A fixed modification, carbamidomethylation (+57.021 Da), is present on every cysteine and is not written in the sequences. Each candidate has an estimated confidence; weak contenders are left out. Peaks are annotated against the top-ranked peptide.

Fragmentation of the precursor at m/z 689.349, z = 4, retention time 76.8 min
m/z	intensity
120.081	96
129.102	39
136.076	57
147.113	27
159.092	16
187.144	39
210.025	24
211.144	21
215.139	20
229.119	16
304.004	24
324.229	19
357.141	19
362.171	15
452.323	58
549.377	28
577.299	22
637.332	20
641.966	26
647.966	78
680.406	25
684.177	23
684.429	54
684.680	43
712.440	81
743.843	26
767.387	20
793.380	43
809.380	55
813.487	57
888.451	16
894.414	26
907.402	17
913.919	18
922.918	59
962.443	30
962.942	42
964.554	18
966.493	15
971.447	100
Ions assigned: y1 = 147.113; y6 = 637.332; y8 = 809.380; y15^2+ = 743.843; y16^2+ = 793.380; y18^2+ = 894.414; y19^2+ = 922.918; y20^2+ = 971.447; b4 = 452.323; b5 = 549.377; b6 = 712.440; b7 = 813.487; b17^2+ = 888.451; y1-18 = 129.102; y19-18^2+ = 913.919; y20-17^2+ = 962.942; int. PL = 211.144; int. PLL = 324.229; int. PGSD = 357.141; int. PYT = 362.171; imm. F = 120.081; imm. Y = 136.076
Top candidate: KPLLPYTPGSDVAGVIEAVGDNASAFK + a calcium ion in place of two protons (+37.947 Da) (site open), tentative, 40%

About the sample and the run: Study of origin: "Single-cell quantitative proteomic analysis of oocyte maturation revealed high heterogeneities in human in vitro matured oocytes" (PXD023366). Sample from Homo sapiens. Experimental condition: material: oocyte (single cell); time: metaphase II; treatment: in vitro maturation. The enzyme used for digestion was trypsin. The instrument in this experiment was Q Exactive HF; ions were fragmented by HCD.